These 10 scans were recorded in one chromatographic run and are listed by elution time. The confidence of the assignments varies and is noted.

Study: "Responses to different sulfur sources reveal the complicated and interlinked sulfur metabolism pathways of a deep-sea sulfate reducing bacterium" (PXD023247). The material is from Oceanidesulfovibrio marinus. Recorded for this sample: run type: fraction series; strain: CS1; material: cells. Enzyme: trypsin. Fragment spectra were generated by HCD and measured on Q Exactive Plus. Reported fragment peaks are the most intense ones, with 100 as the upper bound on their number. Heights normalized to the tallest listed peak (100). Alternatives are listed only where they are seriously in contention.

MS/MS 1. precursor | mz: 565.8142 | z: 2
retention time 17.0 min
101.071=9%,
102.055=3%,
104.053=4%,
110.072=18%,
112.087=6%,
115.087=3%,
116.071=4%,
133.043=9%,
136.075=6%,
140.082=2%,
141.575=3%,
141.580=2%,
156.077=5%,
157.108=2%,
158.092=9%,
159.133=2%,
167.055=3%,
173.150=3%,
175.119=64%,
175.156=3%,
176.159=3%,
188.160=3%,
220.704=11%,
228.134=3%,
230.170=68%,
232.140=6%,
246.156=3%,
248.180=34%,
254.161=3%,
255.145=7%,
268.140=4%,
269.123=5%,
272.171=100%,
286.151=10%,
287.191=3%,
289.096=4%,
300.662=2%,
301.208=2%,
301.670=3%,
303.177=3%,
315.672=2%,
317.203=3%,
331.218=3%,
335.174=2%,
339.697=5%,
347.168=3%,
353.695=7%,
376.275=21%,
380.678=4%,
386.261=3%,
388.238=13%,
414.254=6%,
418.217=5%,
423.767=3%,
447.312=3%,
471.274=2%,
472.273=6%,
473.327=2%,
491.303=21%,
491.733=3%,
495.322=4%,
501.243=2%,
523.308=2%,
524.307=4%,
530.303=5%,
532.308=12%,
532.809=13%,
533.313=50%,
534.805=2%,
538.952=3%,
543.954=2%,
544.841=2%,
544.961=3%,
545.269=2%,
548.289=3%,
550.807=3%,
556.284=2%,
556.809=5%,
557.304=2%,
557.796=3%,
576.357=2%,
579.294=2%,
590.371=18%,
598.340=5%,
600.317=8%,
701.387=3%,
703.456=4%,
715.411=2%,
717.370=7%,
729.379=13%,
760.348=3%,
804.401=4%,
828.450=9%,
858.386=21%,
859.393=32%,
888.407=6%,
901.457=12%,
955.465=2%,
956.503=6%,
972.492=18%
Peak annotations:
101.071	imm. Q
104.053	imm. M
112.087	imm. R-NH3
157.108	y1-H2O
158.092	y1-NH3
175.119	y1
230.170	tag ion
286.151	y2-NH3
303.177	y2
386.261	a2
414.254	b2
556.809	prec-H2O(2+)
557.304	prec-NH3(2+)
598.340	b4
701.387	a5
717.370	y6
729.379	b5
804.401	y7
828.450	b6
956.503	b7
ID: [TMT6plex]-PSPSMVQR
ID confidence: confident, 99%
Modified residues: a TMT 6/10/11-plex tag on the N-terminus | Elemental formula: C45[13C]4H84N13[15N]O14S | Precursor mass error: +1.9 ppm | Measured neutral mass: 1129.614 Da

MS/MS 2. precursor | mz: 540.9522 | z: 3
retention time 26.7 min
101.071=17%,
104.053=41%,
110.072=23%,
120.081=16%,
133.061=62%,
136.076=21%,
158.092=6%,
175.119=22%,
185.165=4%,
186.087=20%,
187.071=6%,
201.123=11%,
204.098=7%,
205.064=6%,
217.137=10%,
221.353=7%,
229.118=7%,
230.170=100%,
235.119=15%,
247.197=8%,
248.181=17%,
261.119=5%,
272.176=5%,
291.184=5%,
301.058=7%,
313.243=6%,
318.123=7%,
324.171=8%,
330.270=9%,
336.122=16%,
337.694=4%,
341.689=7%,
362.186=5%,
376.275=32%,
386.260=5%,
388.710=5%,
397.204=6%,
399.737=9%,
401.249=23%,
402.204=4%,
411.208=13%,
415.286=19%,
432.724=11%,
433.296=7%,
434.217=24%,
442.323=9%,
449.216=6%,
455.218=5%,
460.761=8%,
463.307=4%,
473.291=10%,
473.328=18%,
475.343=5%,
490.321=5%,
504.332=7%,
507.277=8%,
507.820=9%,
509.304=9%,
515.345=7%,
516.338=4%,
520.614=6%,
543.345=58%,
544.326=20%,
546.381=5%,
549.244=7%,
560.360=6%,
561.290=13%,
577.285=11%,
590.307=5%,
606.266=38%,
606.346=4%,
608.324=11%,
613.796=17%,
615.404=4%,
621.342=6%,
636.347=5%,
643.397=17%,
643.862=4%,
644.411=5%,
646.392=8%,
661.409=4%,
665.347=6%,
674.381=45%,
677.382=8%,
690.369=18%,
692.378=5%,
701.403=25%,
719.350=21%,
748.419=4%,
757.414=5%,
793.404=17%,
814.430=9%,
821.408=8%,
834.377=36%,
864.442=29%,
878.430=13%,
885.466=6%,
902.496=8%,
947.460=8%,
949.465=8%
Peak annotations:
101.071	imm. Q
104.053	imm. M
158.092	y1-NH3
175.119	y1
230.170	tag ion
272.176	b3(2+)
318.123	y2-NH3
330.270	a1
337.694	b4(2+)
415.286	b2
434.217	y3
515.345	a3
543.345	b3
549.244	y4
606.266	y5
646.392	a4
674.381	b4
719.350	y6
834.377	y7
885.466	b6-NH3
902.496	b6
947.460	y8
ID: K[TMT6plex]GQMIDIGDVC[Carbamidomethyl]R
ID confidence: confident, 99%
Modified residues: a TMT 6/10/11-plex tag on K1 and carbamidomethylation on C11 | Elemental formula: C64[13C]4H118N19[15N]O21S2 | Precursor mass error: +1.3 ppm | Measured neutral mass: 1619.835 Da

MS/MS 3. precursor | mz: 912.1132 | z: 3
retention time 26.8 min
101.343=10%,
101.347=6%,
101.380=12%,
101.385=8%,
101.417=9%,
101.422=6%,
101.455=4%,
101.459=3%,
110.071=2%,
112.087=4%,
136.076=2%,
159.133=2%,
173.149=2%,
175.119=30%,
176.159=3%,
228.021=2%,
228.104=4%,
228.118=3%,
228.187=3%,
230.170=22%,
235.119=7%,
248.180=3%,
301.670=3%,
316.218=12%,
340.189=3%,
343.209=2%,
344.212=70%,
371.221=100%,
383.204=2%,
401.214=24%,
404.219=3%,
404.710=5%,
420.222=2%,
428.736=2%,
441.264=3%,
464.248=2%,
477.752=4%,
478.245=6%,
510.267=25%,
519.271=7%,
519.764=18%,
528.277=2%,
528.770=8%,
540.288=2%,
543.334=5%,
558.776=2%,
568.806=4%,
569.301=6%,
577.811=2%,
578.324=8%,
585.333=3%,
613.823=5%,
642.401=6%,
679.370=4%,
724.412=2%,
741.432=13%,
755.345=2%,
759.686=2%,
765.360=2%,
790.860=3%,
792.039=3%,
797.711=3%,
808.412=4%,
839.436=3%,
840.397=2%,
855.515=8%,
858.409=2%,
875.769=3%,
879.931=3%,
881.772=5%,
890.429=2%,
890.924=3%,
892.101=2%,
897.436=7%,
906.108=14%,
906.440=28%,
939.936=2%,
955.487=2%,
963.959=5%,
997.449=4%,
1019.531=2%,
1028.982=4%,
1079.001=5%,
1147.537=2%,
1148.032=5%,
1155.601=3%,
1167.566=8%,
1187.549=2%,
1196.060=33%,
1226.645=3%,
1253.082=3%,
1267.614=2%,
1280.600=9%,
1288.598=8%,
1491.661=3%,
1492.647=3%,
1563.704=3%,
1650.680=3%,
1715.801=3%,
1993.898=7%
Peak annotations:
110.071	imm. H
112.087	imm. R-NH3
136.076	imm. Y
175.119	y1
230.170	tag ion
235.119	int. PH
316.218	a1
340.189	b4(2+)
344.212	b1
371.221	y6(2+)
383.204	y3-H2O
401.214	y3
404.710	b5(2+)
420.222	y7-NH3(2+)
428.736	y7(2+)
441.264	b2
478.245	b6(2+)
510.267	y8(2+)
519.764	b7-H2O(2+)
528.770	b7(2+)
540.288	y4-NH3
558.776	y9-NH3(2+)
569.301	b8-H2O(2+)
578.324	b3
613.823	b9(2+)
679.370	b4
724.412	y6-NH3
741.432	y6
765.360	y20(3+)
797.711	y21(3+)
808.412	b5
839.436	y7-NH3
858.409	b14(2+)
890.429	y16(2+)
890.924	y16(2+)+i
906.108	prec-H2O(3+)
906.440	prec-NH3(3+)
939.936	b15(2+)
955.487	b6
963.959	y17(2+)
997.449	b16(2+)
1019.531	y8
1079.001	y19(2+)
1147.537	y20(2+)
1148.032	y20(2+)+i
1155.601	b8
1167.566	b19(2+)
1187.549	y21-NH3(2+)
1196.060	y21(2+)
1226.645	b9
1280.600	b21(2+)
1491.661	y13-NH3
1715.801	b14
1993.898	b16
ID: [TMT6plex]-NPHTQ[Deamidated]FTVAGGC[Carbamidomethyl]TNYDALRPER
ID confidence: leaning, 65%
Alternative assignments: [TMT6plex]-NPHTQFTVAGGC[Carbamidomethyl]TN[Deamidated]YDALRPER [doubtful, 30%]
Measured neutral mass: 2733.318 Da

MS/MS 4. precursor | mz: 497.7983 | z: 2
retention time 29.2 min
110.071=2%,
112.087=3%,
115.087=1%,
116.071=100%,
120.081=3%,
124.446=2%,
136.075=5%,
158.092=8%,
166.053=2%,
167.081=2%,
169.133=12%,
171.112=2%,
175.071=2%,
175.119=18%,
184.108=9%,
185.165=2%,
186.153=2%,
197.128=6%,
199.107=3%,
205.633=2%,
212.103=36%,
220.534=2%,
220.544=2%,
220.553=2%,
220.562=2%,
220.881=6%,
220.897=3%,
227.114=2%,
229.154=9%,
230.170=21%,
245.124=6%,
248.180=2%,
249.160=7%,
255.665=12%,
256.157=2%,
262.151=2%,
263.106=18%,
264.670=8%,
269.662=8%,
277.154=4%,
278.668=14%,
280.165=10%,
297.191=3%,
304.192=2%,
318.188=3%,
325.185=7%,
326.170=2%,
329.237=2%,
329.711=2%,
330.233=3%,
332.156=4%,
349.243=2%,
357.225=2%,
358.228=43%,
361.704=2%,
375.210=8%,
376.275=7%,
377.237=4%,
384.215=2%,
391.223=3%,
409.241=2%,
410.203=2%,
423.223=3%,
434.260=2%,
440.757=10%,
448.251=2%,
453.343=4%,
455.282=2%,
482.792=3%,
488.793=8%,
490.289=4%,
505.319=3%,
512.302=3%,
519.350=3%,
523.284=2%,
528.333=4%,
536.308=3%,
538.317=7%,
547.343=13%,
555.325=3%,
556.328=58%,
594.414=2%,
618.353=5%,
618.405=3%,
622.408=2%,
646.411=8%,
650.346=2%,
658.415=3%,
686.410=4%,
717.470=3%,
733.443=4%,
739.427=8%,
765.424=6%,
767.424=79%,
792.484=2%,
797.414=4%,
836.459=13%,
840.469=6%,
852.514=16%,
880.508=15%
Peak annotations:
112.087	imm. R-NH3
120.081	imm. F
158.092	y1-NH3
175.119	y1
230.170	tag ion
245.124	y2-NH3
262.151	y2
332.156	y3-NH3
349.243	a1
377.237	b1
434.260	b2
448.251	y4
488.793	prec-H2O(2+)
519.350	a3
547.343	b3
618.353	y6
646.411	b4
733.443	b5
ID: [TMT6plex]-FGIVSSR
ID confidence: leaning, 70%
Measured neutral mass: 993.582 Da

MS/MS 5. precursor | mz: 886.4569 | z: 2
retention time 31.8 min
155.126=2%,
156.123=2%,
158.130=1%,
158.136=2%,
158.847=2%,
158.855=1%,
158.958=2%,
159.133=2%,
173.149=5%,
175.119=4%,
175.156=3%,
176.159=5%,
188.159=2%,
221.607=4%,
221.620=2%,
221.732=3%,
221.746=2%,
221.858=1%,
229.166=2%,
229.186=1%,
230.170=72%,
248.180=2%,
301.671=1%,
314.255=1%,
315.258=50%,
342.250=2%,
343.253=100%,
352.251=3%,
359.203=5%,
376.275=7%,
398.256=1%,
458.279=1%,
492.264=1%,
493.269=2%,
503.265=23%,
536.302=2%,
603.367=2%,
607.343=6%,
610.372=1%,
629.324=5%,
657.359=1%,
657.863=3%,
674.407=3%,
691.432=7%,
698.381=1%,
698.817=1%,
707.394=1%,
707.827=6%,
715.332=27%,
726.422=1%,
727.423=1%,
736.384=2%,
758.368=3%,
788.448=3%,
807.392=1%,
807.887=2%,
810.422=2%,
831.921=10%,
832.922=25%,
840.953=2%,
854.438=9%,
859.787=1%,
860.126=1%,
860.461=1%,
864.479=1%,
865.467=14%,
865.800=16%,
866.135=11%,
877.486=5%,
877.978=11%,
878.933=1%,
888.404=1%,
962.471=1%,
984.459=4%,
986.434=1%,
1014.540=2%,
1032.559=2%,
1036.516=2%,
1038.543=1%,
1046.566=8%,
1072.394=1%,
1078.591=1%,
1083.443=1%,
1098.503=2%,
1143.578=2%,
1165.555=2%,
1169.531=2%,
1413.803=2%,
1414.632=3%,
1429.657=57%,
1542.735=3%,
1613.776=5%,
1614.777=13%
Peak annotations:
230.170	tag ion
315.258	a1
343.253	b1
376.275	y1
536.302	y2
603.367	b3
607.343	y3
674.407	b4
715.332	y10(2+)
758.368	y4
788.448	b5
984.459	y6
1014.540	b7
1098.503	y7
1165.555	b8
1169.531	y8
1429.657	y10
ID: [TMT6plex]-IPYANPEEAC[Carbamidomethyl]K[TMT6plex], carrying a sodium ion in place of a proton (+21.982 Da) at an undetermined site
ID confidence: fairly confident, 90%
Measured neutral mass: 1770.899 Da

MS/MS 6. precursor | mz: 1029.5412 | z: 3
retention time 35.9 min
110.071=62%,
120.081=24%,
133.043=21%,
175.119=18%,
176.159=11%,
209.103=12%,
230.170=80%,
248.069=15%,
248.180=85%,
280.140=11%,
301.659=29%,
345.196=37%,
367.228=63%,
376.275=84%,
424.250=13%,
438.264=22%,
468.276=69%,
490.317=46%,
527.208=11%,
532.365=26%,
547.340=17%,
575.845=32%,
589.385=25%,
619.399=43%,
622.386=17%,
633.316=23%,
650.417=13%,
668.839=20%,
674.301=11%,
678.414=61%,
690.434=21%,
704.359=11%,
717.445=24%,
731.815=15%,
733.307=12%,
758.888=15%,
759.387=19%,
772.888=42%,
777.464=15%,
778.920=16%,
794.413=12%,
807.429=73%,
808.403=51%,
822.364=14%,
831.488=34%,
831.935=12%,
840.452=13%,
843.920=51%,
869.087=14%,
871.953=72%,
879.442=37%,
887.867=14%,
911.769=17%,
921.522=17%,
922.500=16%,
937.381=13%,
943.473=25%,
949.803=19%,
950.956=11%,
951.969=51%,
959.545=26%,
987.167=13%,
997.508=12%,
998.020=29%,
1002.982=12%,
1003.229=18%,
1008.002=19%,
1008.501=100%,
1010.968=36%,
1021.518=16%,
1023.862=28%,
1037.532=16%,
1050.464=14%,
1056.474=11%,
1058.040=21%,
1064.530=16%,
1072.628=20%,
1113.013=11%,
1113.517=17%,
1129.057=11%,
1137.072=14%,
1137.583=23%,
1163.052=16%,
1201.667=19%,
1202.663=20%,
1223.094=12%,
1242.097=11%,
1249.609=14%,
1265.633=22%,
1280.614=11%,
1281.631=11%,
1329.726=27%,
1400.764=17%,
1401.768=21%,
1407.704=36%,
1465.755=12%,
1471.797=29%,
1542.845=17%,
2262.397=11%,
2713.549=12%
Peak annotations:
110.071	imm. H
230.170	tag ion
280.140	int. AAH
367.228	b1
376.275	y1
438.264	b2
490.317	y2
589.385	y3
622.386	b4
633.316	b10(2+)
668.839	b11(2+)
704.359	b12(2+)
717.445	y4
772.888	b13(2+)
808.403	b14(2+)
831.488	y5
831.935	y13-NH3(2+)
840.452	y13(2+)
843.920	b15(2+)
879.442	b16(2+)
922.500	b7
943.473	b17(2+)
959.545	y6
1008.002	b18(2+)
1023.862	prec-NH3(3+)
1037.532	b8
1064.530	b19(2+)
1072.628	y7
1201.667	y8
1202.663	y8+i
1249.609	b22(2+)
1265.633	b10
1329.726	y9
1400.764	y10
1401.768	y10+i
1407.704	b12
1471.797	y11
1542.845	y12
ID: [TMT6plex]-HAALANDDLDAAHAAAQEIQNQVNK[TMT6plex]
ID confidence: confident, 99%
Modified residues: a TMT 6/10/11-plex tag on the N-terminus and a TMT 6/10/11-plex tag on K25 | Elemental formula: C125[13C]8H214N38[15N]2O44 | Precursor mass error: +2.3 ppm | Measured neutral mass: 3085.602 Da | Termini: one end was not made by the enzyme

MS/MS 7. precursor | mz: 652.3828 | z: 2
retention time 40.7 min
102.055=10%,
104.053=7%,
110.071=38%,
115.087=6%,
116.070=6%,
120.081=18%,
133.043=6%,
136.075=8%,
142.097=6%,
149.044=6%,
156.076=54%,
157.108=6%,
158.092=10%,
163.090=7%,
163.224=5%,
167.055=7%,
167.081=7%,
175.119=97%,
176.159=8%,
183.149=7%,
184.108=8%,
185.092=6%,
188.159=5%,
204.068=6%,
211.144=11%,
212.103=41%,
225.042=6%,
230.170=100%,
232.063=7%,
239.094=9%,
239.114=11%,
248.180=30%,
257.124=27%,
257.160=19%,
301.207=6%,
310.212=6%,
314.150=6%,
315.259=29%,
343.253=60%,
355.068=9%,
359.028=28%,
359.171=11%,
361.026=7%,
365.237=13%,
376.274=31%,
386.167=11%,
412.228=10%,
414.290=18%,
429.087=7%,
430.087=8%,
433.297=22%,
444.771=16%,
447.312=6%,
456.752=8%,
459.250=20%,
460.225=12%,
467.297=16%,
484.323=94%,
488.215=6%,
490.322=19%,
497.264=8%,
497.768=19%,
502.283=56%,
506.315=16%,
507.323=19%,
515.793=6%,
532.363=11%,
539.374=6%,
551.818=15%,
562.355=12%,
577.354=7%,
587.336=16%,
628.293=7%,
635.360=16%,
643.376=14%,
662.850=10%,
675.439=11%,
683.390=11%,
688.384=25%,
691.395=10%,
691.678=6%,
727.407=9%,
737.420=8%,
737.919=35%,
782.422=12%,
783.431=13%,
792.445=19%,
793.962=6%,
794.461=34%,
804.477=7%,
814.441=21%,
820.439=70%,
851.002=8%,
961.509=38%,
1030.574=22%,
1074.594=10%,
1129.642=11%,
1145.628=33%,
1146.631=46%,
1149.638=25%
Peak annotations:
102.055	imm. E
120.081	imm. F
157.108	y1-H2O
158.092	y1-NH3
175.119	y1
230.170	tag ion
257.160	y2-NH3
310.212	int. PLV
315.259	a1
343.253	b1
467.297	y4-NH3
484.323	y4
490.322	b2
577.354	b3
643.376	prec-H2O(2+)
691.395	b5
727.407	y7
792.445	a6
814.441	y8
820.439	b6
961.509	y9
1030.574	b8
1129.642	b9
ID: [TMT6plex]-LFSGGEPLVR
ID confidence: confident, 99%
Modified residues: a TMT 6/10/11-plex tag on the N-terminus | Elemental formula: C57[13C]4H99N14[15N]O16 | Precursor mass error: +0.9 ppm | Measured neutral mass: 1302.751 Da | Termini: one end was not made by the enzyme

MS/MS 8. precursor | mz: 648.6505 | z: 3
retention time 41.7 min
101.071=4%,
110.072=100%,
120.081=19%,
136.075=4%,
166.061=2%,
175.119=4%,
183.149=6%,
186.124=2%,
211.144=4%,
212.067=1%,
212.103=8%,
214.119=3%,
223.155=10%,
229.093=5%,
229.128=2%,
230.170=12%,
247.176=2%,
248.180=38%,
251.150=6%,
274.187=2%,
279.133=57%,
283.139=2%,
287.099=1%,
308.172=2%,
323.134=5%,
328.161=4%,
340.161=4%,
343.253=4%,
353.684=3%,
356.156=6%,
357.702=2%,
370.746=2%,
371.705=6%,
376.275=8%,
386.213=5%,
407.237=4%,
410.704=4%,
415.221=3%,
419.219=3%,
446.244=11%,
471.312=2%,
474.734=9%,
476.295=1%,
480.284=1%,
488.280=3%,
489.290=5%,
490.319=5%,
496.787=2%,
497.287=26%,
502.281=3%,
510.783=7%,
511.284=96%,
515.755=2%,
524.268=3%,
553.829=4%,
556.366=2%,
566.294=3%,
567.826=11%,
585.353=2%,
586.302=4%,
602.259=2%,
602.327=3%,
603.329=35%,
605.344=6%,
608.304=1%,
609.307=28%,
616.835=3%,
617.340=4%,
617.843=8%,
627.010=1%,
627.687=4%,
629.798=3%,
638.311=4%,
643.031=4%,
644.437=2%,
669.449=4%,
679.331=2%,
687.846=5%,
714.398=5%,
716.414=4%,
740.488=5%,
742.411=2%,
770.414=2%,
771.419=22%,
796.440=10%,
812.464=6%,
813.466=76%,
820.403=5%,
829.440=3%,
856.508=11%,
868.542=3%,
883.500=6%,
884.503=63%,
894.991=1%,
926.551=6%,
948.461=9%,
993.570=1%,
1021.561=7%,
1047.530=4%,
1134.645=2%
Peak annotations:
101.071	imm. Q
120.081	imm. F
136.075	imm. Y
230.170	tag ion
279.133	y2
446.244	b2
609.307	b3
820.403	b5
948.461	b6
1047.530	b7
ID: [TMT6plex]-TDYPNQVNNVSGFPY
ID confidence: fairly confident, 90%
Modified residues: a TMT 6/10/11-plex tag on the N-terminus | Elemental formula: C85[13C]4H127N20[15N]O28 | Precursor mass error: +1.7 ppm | Measured neutral mass: 1942.930 Da | Termini: one end was not made by the enzyme

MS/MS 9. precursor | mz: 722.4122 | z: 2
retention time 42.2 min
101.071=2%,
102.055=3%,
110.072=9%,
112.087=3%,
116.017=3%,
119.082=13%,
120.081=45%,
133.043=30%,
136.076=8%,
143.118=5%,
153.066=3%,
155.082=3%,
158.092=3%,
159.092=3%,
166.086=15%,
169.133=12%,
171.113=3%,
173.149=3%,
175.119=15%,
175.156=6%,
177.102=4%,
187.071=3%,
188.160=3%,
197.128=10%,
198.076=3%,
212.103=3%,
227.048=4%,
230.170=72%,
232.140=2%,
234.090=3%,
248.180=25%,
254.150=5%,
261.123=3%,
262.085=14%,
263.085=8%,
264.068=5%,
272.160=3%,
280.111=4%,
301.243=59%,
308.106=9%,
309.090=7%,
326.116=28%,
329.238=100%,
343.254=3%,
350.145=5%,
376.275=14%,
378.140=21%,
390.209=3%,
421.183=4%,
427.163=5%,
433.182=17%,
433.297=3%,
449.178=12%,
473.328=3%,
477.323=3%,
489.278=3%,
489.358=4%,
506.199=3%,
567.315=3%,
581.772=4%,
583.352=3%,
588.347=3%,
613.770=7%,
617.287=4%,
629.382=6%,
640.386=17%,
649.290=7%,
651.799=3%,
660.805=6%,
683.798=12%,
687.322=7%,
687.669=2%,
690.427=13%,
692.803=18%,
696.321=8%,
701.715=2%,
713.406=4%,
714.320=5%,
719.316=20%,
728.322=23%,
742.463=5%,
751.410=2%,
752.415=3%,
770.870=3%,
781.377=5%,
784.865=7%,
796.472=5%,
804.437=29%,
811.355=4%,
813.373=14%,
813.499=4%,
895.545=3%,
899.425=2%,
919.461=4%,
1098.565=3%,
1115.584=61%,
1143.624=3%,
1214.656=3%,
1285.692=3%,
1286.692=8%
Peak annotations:
112.087	imm. R-NH3
158.092	y1-NH3
159.092	imm. W
175.119	y1
230.170	tag ion
232.140	y2
301.243	a1
329.238	b1
433.182	y3-NH3
567.315	int. PVDGVV
640.386	b4
713.406	prec-H2O(2+)
796.472	b6
804.437	y7
895.545	b7
919.461	y8
1098.565	y10-NH3
1115.584	y10
ID: [TMT6plex]-VPVDGVVVW[Dioxidation]GR
ID confidence: fairly confident, 90%
Modified residues: a TMT 6/10/11-plex tag on the N-terminus and dioxidation on W9 | Elemental formula: C63[13C]4H107N16[15N]O18 | Precursor mass error: +1.0 ppm | Measured neutral mass: 1442.810 Da

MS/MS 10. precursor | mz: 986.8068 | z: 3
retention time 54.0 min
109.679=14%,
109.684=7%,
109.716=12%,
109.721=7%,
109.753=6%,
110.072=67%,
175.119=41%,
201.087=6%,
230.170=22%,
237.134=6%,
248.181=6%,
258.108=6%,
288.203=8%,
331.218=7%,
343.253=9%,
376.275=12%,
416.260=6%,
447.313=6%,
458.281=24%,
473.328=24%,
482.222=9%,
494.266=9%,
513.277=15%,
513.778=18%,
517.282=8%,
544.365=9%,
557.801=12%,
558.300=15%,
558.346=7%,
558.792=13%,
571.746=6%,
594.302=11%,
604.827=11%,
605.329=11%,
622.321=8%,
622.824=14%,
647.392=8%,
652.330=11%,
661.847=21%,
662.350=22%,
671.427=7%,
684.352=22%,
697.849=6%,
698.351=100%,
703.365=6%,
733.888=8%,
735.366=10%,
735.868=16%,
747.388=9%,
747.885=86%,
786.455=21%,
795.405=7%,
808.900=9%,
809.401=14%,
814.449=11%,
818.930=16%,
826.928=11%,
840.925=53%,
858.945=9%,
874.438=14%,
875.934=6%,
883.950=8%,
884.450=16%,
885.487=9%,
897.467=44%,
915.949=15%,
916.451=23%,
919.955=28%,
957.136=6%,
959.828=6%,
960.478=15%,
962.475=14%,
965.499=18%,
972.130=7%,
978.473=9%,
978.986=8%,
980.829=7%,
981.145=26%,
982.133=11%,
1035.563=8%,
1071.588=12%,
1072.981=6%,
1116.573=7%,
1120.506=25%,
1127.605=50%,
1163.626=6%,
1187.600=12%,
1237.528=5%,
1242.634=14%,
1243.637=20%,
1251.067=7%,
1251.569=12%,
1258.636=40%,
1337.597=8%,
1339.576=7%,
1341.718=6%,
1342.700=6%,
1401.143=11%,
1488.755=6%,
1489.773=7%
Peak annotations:
175.119	y1
230.170	tag ion
288.203	y2
343.253	b1
416.260	y3
458.281	b2
786.455	a5
814.449	b5
885.487	b6
960.478	y8
1072.981	y19(2+)
1120.506	y9
1251.067	y22(2+)
1251.569	y22(2+)+i
ID: [TMT6plex]-LDNIEATGAEMIITDC[Carbamidomethyl]PGC[Carbamidomethyl]VMQIR plus a sodium ion in place of a proton (+21.982 Da), site not determined
ID confidence: tentative, 40%
Measured neutral mass: 2957.399 Da